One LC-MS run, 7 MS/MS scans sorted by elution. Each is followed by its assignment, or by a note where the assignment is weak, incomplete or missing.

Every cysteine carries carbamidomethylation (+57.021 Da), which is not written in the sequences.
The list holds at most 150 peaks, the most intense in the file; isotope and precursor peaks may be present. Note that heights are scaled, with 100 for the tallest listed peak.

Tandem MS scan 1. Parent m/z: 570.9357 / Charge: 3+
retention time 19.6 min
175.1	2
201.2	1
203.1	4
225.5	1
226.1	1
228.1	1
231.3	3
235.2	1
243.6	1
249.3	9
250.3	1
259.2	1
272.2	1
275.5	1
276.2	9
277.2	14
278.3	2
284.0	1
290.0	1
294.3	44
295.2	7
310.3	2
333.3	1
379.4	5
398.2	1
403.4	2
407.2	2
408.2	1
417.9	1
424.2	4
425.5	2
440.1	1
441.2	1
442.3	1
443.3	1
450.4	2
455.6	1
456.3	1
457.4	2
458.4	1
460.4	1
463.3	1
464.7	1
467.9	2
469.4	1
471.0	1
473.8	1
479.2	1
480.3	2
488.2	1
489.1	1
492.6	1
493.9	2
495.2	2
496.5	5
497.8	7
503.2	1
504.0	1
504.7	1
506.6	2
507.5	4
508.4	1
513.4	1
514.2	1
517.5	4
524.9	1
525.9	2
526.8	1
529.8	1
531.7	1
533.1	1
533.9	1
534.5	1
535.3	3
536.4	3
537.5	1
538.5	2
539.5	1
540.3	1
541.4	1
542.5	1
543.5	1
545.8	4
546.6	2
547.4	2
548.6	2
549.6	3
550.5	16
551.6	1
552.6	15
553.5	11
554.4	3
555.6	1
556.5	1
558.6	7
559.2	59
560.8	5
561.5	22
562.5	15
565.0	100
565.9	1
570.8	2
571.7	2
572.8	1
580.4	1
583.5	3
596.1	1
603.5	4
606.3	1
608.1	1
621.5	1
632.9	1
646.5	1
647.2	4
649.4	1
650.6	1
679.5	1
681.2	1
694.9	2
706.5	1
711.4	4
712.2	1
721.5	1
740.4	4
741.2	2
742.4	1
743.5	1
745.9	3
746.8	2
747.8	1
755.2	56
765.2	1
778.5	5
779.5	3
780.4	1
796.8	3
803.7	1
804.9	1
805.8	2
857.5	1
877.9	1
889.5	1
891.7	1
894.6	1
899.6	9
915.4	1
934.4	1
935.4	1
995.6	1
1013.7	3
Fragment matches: b2 203.1; y9^2+ 496.5; y10^2+ 545.8; precursor-H2O^3+ 565.0; y11^2+ 603.5; y13^2+ 711.4; y14^2+ 755.2
Proposed sequence: TTSESDVSVHSTFASR
ID confidence: 0.99
PTMs: none
Molecular formula: C70H111N21O29
Calculated mass: 1709.7857 Da
Explained intensity: 29%

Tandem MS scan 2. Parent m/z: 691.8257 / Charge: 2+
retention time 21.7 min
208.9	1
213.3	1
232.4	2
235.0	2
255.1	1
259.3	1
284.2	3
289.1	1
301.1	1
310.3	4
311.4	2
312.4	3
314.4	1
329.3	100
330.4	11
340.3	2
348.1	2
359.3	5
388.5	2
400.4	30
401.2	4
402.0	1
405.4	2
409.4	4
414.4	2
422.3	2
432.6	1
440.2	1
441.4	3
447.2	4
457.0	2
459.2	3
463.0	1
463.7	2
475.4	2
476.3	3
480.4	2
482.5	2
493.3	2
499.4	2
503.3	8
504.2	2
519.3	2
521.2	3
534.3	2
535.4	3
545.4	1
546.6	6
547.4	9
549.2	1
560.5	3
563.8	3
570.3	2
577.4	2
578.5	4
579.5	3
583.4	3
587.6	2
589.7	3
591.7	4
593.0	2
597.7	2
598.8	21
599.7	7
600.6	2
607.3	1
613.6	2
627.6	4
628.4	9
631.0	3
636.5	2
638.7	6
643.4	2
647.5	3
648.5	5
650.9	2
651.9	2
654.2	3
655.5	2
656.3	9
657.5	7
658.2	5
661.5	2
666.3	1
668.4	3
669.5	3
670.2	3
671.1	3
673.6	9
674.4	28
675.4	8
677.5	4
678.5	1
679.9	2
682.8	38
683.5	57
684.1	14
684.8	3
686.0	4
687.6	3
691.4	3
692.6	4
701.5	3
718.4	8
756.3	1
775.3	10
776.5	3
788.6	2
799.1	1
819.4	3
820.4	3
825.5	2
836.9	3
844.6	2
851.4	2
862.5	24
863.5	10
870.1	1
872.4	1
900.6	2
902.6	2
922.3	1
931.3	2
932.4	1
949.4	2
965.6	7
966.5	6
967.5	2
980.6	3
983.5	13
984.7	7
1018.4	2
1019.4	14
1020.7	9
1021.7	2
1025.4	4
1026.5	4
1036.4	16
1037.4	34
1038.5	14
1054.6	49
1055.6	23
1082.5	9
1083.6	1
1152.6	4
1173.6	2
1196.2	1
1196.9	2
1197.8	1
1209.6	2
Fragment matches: b3-NH3 284.2; y3 329.3; y4 400.4; y4 M+1 401.2; b5-H2O 503.3; b5-H2O M+1 504.2; b5 521.2; y5 547.4; y12^2+ 598.8; precursor-H2O^2+ 682.8; b9-NH3 819.4; y9 862.5; y9 M+1 863.5; b10 983.5; b10 M+1 984.7; b11 1054.6; b11 M+1 1055.6; y11 1082.5; y11 M+1 1083.6
Proposed sequence: SVNGYSGGNFAPGR
ID confidence: 0.99
PTMs: none
Molecular formula: C59H87N19O20
Calculated mass: 1381.6375 Da
Explained intensity: 39%

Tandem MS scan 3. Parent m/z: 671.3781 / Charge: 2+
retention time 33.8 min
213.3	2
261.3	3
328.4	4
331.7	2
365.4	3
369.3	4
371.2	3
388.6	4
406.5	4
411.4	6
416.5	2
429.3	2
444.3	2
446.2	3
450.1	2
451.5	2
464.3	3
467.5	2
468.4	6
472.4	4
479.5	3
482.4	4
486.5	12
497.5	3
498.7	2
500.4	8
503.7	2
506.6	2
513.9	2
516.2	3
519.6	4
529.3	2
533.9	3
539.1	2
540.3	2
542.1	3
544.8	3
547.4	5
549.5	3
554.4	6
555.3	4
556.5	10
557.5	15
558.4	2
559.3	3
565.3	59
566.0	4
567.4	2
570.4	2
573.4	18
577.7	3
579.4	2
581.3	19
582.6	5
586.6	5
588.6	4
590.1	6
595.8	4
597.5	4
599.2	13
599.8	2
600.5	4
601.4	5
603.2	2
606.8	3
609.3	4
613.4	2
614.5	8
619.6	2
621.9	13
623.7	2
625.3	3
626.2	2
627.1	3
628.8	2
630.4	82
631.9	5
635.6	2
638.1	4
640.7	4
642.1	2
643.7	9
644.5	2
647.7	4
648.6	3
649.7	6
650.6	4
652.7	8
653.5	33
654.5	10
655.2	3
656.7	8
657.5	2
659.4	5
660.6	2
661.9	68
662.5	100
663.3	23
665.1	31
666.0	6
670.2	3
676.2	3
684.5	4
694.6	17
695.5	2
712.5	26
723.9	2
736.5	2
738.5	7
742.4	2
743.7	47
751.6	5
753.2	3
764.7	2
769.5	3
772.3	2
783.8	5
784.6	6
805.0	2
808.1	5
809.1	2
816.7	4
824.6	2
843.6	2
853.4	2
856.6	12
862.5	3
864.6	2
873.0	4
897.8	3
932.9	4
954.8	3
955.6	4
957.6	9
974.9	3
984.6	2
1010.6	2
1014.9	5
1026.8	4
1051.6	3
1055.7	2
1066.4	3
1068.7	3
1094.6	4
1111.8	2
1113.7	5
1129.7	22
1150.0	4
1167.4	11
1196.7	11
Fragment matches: b3 328.4; b5 486.5; y11-H2O^2+ or y5-NH3 556.5; y11^2+ 565.3; y5 573.4; b6-H2O 581.3; y12^2+ 621.9; y6 630.4; precursor-H2O^2+ 662.5; b7-H2O 694.6; b7 712.5; y7 743.7; b8-H2O 751.6; b8 769.5; y8 856.6; y9 957.6; b11-NH3 1051.6; b11 1068.7; y11 1129.7
Proposed sequence: VLN[Deamidated]GTLLGGQNVR
ID confidence: 0.99
PTMs: deamidation on N3
Molecular formula: C57H100N18O19
Calculated mass: 1340.7412 Da
Explained intensity: 42%

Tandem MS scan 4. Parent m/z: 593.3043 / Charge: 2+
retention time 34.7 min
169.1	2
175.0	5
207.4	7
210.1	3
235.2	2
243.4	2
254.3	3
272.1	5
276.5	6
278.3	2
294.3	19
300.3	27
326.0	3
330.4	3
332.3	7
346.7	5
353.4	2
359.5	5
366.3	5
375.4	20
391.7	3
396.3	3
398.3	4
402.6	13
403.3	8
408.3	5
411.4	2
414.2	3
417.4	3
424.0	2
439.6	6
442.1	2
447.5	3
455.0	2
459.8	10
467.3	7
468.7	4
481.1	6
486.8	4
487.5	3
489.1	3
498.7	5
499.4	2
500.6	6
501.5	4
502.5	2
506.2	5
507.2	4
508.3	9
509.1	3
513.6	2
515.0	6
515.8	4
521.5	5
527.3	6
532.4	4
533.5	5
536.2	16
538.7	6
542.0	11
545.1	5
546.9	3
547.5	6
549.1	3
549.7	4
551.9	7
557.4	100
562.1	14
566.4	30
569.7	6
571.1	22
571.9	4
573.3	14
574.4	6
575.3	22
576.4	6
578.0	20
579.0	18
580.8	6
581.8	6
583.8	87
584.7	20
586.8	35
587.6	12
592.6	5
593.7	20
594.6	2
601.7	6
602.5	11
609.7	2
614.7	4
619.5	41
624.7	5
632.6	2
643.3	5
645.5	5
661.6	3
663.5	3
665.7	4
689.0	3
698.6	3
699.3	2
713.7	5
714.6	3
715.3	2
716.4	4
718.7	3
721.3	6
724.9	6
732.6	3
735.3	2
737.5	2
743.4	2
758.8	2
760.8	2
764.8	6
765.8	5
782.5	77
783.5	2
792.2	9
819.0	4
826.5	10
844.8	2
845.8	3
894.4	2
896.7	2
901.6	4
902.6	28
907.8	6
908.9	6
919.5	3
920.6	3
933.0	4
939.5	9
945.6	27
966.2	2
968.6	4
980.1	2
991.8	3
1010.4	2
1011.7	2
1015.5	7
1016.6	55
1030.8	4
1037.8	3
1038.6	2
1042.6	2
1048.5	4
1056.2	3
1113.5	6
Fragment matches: y3-H2O or a4 375.4; b4 403.3; y9^2+ 557.4; b5 566.4; precursor-H2O^2+ 583.8; y5-NH3 602.5; y5 619.5; y6 782.5; y6 M+1 783.5; b8 939.5; y7 945.6; y8 1016.6
Proposed sequence: APAYYPEFVK as its M+1 isotope
ID confidence: 0.99
PTMs: none
Molecular formula: C59H81N11O15
Calculated mass: 1183.5914 Da
Explained intensity: 37%

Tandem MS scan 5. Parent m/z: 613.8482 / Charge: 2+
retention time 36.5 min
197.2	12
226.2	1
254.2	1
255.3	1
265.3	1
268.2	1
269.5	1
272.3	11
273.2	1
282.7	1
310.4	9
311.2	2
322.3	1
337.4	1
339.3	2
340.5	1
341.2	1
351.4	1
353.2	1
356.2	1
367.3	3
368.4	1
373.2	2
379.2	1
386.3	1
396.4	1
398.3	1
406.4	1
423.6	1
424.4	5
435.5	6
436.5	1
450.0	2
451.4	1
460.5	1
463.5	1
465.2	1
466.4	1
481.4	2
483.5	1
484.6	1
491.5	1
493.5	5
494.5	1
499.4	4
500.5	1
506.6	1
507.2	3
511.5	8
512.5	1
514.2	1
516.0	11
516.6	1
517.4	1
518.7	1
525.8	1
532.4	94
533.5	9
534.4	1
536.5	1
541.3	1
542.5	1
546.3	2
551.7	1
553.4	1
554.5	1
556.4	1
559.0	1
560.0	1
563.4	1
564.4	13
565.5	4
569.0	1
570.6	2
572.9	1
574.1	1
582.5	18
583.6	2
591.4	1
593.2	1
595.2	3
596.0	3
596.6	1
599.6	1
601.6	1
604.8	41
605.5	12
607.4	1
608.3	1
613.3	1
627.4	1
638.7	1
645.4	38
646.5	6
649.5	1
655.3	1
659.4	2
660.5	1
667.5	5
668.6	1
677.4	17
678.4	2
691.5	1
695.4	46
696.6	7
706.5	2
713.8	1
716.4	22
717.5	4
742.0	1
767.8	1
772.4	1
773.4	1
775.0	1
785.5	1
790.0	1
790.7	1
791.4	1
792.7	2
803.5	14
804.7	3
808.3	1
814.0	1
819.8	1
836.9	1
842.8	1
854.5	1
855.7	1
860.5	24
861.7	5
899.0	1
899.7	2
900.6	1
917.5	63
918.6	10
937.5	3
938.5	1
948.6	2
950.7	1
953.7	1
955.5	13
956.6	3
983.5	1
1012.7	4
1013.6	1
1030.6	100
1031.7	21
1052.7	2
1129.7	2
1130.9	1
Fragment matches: b2 197.2; y2 272.3; b3 310.4; b4 367.3; b5 424.4; y3 435.5; y3 M+1 436.5; b6-H2O 493.5; b6-H2O M+1 494.5; b6 511.5; b6 M+1 512.5; y10^2+ 516.0; y4 532.4; y4 M+1 533.5; b7-H2O 564.4; b7 582.5; b7 M+1 583.6; precursor-H2O^2+ 604.8; y5 645.4; y5 M+1 646.5; a8 667.5; b8-H2O 677.4; b8-H2O M+1 678.4; b8 695.4; b8 M+1 696.6; y6 716.4; y6 M+1 717.5; y7 803.5; y8 860.5; y8 M+1 861.7; y9 917.5; y9 M+1 918.6; b10-H2O 937.5; b10-H2O M+1 938.5; b10 955.5; b10 M+1 956.6; y10-H2O 1012.7; y10-H2O M+1 1013.6; y10 1030.6; y10 M+1 1031.7
Proposed sequence: PVLGGSALPYPR
ID confidence: 0.99
PTMs: none
Molecular formula: C57H91N15O15
Calculated mass: 1225.6819 Da
Explained intensity: 85%

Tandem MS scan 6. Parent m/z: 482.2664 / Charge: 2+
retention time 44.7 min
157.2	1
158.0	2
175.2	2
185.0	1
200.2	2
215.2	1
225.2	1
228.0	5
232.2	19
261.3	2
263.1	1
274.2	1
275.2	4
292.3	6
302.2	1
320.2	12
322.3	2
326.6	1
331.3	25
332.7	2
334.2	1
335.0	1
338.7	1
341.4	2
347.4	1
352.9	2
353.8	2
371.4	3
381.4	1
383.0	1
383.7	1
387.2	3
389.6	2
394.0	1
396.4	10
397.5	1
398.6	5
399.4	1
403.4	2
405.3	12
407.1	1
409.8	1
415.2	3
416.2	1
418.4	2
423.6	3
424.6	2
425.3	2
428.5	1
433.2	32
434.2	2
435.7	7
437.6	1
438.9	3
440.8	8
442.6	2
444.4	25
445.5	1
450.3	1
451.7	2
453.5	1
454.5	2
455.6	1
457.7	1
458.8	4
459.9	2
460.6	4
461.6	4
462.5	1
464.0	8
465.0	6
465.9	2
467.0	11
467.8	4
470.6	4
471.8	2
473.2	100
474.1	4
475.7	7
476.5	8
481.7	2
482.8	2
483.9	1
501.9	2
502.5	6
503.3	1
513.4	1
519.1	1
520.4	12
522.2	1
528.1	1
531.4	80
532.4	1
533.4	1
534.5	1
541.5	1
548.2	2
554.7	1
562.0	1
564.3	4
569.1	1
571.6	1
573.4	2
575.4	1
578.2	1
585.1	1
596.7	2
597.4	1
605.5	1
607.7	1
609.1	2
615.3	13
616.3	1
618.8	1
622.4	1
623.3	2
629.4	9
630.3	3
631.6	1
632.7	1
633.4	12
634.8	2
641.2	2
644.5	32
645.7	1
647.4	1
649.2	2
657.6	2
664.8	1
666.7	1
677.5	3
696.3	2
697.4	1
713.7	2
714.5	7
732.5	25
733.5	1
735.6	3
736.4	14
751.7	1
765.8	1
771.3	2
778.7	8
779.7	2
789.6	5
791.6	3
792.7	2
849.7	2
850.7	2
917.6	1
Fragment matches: y1 175.2; y2 232.2; a3 292.3; b3 320.2; y3 331.3; y7^2+ 396.4; a4 405.3; b4-H2O 415.2; b4 433.2; b4 M+1 434.2; y4 444.4; y4 M+1 445.5; precursor-H2O^2+ 473.2; b5 520.4; y5 531.4; y5 M+1 532.4; b6-H2O 615.3; b6-H2O M+1 616.3; b6 633.4; y6 644.5; b7-H2O 714.5; b7 732.5; b7 M+1 733.5; b8 789.6; y7 791.6; y7 M+1 792.7
Proposed sequence: N[Deamidated]GFISLVGR
ID confidence: 0.99
PTMs: deamidation on N1
Molecular formula: C43H70N12O13
Calculated mass: 962.5185 Da
Explained intensity: 60%

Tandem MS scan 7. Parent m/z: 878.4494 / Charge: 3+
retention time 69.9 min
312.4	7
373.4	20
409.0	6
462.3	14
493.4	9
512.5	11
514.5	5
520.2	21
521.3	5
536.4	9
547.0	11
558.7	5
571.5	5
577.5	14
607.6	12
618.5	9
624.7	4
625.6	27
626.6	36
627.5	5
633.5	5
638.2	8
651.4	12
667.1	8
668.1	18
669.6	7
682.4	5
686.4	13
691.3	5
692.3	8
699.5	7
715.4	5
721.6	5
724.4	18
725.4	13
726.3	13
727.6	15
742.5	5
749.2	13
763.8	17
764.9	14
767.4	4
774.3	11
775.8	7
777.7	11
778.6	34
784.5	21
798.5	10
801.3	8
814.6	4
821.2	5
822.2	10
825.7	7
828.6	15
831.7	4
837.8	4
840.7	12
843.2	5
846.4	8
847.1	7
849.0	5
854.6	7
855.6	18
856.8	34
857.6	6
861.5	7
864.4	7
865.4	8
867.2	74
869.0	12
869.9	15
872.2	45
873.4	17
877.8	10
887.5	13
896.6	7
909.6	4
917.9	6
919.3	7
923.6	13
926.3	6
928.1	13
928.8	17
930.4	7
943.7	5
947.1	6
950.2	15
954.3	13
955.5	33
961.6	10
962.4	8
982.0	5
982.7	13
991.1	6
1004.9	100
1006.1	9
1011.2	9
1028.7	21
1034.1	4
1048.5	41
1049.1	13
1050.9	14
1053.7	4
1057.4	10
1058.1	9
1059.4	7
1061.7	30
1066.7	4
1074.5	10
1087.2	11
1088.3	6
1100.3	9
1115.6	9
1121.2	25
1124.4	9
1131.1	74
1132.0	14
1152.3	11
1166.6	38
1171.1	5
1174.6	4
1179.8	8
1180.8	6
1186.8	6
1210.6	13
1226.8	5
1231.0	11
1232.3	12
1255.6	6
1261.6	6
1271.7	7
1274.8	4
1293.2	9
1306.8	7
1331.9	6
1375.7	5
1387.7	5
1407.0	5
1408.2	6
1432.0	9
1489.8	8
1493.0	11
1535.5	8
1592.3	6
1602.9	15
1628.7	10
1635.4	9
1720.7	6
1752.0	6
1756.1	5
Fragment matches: y3 373.4; y4 520.2; y4 M+1 521.3; y5 577.5; y6 724.4; b7 726.3; y13^2+ 727.6; precursor-H2O^3+ 872.2; y17^2+ 954.3; b18^2+ 955.5; y18^2+ 1004.9; b19^2+ 1028.7; b20-H2O^2+ or b10-H2O 1048.5; b20^2+ 1057.4; b10 1066.7; y21^2+ 1166.6; b11 1179.8; b11 M+1 1180.8; y11-NH3 1210.6
Proposed sequence: SDVPIITPNELPEADGFLFGFPTR as its M+1 isotope
ID confidence: 0.70
Other possibilities: SDVPIITPN[Deamidated]ELPEADGFLFGFPTR 0.20

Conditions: The sample: organism: Glycine max. Peptides were generated by digestion with trypsin. Mass spectrometer: LTQ Orbitrap. Expect fragment mass errors of up to 0.5 m/z.